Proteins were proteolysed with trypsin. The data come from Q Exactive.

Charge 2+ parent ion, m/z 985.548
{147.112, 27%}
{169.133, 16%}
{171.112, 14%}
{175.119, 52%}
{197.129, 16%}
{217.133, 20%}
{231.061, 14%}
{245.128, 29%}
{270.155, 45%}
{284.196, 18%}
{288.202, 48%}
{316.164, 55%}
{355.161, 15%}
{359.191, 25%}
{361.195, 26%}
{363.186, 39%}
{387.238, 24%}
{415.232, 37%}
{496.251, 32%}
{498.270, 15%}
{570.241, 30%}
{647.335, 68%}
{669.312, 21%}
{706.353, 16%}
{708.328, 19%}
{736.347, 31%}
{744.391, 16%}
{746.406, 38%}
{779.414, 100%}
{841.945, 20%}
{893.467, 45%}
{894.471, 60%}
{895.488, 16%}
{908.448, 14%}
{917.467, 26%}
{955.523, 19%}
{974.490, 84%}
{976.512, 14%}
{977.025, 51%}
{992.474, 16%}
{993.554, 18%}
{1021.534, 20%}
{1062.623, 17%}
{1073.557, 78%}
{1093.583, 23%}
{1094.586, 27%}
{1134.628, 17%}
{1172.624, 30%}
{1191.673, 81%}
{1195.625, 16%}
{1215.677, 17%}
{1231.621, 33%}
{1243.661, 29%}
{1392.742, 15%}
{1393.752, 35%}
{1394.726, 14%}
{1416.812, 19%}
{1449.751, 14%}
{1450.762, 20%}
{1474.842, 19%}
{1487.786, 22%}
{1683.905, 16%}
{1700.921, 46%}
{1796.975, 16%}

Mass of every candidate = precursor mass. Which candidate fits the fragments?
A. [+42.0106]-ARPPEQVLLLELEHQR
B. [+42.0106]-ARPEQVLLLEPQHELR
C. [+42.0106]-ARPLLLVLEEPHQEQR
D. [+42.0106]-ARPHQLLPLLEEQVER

Answer: B
b and y ions that find a matching peak: 3 for A, 13 for B, 3 for C and 3 for D.

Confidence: very strong, 99%
Labelled peaks: 175.119 = y1 | 270.155 = b2 | 288.202 = y2 | 355.161 = internal PEQ | 496.251 = b4 | 706.353 = b6-NH3 | 779.414 = y6 | 841.945 = b14²⁺ | 908.448 = y7 | 977.025 = prec-NH3²⁺ | 1021.534 = y8 | 1062.623 = b9 | 1134.628 = y9 | 1191.673 = b10 | 1474.842 = y12 | 1683.905 = y14-NH3 | 1700.921 = y14
Looks chimeric with: DDDSSGPTTTVFVGNISEK, 2+, precursor 984.95. Ions: 147.112 = y1 | 231.061 = b2 | 363.186 = y3 | 647.335 = y6 | 746.406 = y7 | 893.467 = y8 | 1093.583 = y10 | 1392.742 = y13 | 1449.751 = y14